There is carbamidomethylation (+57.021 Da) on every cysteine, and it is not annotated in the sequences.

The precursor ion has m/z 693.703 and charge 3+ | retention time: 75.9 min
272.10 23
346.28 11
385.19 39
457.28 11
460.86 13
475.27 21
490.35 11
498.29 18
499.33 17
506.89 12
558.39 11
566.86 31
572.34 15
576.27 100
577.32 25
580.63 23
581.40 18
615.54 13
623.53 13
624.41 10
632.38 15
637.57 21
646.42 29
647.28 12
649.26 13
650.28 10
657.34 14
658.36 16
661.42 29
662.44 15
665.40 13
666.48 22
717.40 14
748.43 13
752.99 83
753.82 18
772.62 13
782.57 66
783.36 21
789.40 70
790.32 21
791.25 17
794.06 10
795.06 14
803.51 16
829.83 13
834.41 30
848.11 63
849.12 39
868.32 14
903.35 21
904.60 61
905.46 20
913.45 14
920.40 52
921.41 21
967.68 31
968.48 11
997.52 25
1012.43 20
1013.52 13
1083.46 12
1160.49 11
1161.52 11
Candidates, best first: {"CSGVLAEPVVFATSYLLPR": "99%"}
Formula: C95H151N23O27S
Theoretical neutral mass: 2078.0870 Da
Intensity explained: 32%
Cleavages seen: 9 of 18
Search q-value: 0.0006
From protein: Transmembrane protein, conserved (TCDM_00956, V5BVE6)
Position in protein: 1335-1353
Species: Trypanosoma cruzi
Residues whose order the peaks leave open: C1-E7, P8-V9, A12-T13, P18-R19
Fragment matches: y2+ = 272.10, y3+ = 385.19, b9++ = 457.28, y8++ = 460.86, y4+ = 498.29, b10++ = 506.89, b11++ = 580.63, y5+ = 661.42, y5+ isotope = 662.44, b13++ = 666.48, b7+ = 717.40, y6+ = 748.43, b16++ = 848.11, b17++ = 904.60, b9+ = 913.45, y8+ = 920.40, y8+ isotope = 921.41, b10+ = 1012.43, b10+ isotope = 1013.52

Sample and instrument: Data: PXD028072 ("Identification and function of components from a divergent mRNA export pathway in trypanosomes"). The origin of the sample is Trypanosoma cruzi Dm28c. Conditions of this sample: strain: Dm28c; treatment: pull-down bait TcSub2. The sample was digested using trypsin. The peptides were measured on LTQ Orbitrap XL ETD. The fragment scans are low resolution (about ±0.5 m/z).